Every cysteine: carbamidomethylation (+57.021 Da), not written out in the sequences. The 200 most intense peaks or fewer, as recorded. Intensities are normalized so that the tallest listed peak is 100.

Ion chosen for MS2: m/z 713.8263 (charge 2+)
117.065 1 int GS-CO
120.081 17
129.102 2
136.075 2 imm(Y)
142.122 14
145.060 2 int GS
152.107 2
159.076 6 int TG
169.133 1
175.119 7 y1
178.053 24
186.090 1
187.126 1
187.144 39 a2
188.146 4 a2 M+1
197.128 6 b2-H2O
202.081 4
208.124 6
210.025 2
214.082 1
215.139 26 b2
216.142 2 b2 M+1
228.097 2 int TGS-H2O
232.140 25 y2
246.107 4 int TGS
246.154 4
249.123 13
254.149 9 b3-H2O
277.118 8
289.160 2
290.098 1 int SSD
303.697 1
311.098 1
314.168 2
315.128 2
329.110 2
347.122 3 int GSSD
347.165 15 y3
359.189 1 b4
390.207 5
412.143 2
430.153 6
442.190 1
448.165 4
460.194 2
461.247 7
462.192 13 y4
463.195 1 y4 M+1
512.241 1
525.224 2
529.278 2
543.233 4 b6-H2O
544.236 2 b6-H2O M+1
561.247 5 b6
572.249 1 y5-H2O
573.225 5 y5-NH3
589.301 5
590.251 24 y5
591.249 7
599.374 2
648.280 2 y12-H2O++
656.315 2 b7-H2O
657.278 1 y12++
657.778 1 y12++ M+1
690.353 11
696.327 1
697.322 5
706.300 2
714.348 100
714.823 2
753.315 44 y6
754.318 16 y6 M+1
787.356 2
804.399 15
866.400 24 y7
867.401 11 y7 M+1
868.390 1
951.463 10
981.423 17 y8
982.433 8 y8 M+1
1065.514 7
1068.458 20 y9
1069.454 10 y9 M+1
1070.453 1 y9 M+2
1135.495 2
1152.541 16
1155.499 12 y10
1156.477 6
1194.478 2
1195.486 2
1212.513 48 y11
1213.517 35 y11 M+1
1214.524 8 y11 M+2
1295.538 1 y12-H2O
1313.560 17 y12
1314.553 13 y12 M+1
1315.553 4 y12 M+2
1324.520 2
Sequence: ITGSSDLYQDDGR (secure, 99%)
PTMs: none; Molecular formula: C58H91N17O25; Calculated mass: 1425.6372 Da; Matched intensity: 60%; Protein match: Glycogen debranching enzyme GlgX (RAM_13170, A0A9R0U7U9); Position in protein: 426-438; Taxon: Amycolatopsis mediterranei; Precursor neutral mass: 1425.638 Da; Residues the ladder does not order: none

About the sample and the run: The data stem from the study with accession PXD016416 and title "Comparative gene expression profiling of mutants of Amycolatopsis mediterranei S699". Source species: Amycolatopsis mediterranei S699. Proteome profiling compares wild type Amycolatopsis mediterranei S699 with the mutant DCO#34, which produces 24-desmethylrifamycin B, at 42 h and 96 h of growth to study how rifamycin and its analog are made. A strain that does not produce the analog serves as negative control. The enzyme used for digestion was trypsin. Acquired on Q Exactive.